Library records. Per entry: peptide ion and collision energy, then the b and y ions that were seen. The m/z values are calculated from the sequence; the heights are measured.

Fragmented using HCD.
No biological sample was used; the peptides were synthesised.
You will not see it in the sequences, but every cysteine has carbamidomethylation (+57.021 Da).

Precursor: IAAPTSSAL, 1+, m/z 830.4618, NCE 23
717.378,0.03 "y8"
699.367,0.34 "b8"
646.341,0.40 "y7"
628.330,0.18 "b7"
575.304,1.00 "y6"
541.298,0.09 "b6"
454.266,0.05 "b5"
353.218,0.01 "b4"
256.166,0.01 "b3"

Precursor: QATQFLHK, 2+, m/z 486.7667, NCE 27
844.468,0.26 "y7"
826.421,0.21 "b7"
773.430,1.00 "y6"
689.362,0.02 "b6"
672.383,0.36 "y5"
544.324,0.69 "y4"
429.209,0.02 "b4"
422.737,0.09 "y7++"
413.714,0.21 "b7++"
397.256,0.35 "y3"
387.219,0.34 "y6++"
336.695,0.06 "y5++"
301.151,0.15 "b3"
284.172,0.66 "y2"
200.103,0.30 "b2"
147.113,0.56 "y1"

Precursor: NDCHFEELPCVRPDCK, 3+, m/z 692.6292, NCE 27
1144.560,0.04 "y9"
1045.404,0.33 "b8"
1031.476,0.55 "y8"
934.423,0.08 "y7"
932.320,0.44 "b7"
923.905,0.07 "y14++"
885.372,0.94 "b14++"
843.890,0.30 "y13++"
803.278,0.12 "b6"
779.332,0.08 "b12++"
775.361,0.47 "y12++"
774.393,0.07 "y6"
701.826,0.22 "y11++"
675.324,0.18 "y5"
674.235,0.11 "b5"
637.305,0.08 "y10++"
572.784,0.23 "y9++"
527.167,0.15 "b4"
523.206,0.06 "b8++"
519.223,0.07 "y4"
516.242,0.68 "y8++"
466.664,0.12 "b7++"
390.108,0.14 "b3"
307.143,1.00 "y2"
230.077,0.06 "b2"
147.113,0.16 "y1"

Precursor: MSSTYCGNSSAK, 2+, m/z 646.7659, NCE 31
1161.484,0.43 "y11"
1074.452,0.60 "y10"
987.420,0.37 "y9"
886.372,0.84 "y8"
723.309,1.00 "y7"
563.278,0.54 "y6"
537.730,0.03 "y10++"
506.257,0.06 "y5"
494.214,0.07 "y9++"
443.690,0.21 "y8++"
407.159,0.03 "b4"
392.214,0.17 "y4"
362.158,0.04 "y7++"
306.112,0.07 "b3"
305.182,0.10 "y3"
219.080,0.36 "b2"
218.150,0.11 "y2"
147.113,0.13 "y1"

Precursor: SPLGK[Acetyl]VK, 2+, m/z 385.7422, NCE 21
683.445,0.05 "y6"
586.392,0.57 "y5"
473.308,0.49 "y4"
416.287,0.02 "y3"
342.226,1.00 "y6++"
298.176,0.09 "b3"
293.700,0.09 "y5++"
246.181,0.03 "y2"
185.092,0.24 "b2"
147.113,0.03 "y1"

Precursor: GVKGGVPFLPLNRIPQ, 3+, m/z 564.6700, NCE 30
950.578,0.03 "y8"
855.509,0.18 "b9"
837.494,1.00 "y7"
742.425,0.50 "b8"
740.441,0.16 "y6"
724.940,0.05 "b14++"
668.398,0.04 "b13++"
627.357,0.25 "y5"
595.356,0.05 "b7"
590.348,0.01 "b12++"
513.314,0.03 "y4"
498.303,0.25 "b6"
475.793,0.04 "y8++"
428.258,0.01 "b9++"
419.251,0.77 "y7++"
399.235,0.01 "b5"
371.716,0.02 "b8++"
357.213,0.01 "y3"
342.214,0.12 "b4"
298.182,0.32 "b7++"
244.129,0.40 "y2"
147.076,0.06 "y1"

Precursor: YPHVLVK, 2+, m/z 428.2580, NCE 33
709.403,0.04 "b6"
692.445,0.34 "y6"
610.335,0.12 "b5"
595.393,0.50 "y5"
497.251,0.12 "b4"
458.334,0.35 "y4"
398.182,0.16 "b3"
359.265,0.30 "y3"
346.726,0.94 "y6++"
298.200,0.68 "y5++"
261.123,0.18 "b2"
246.181,0.20 "y2"
147.113,1.00 "y1"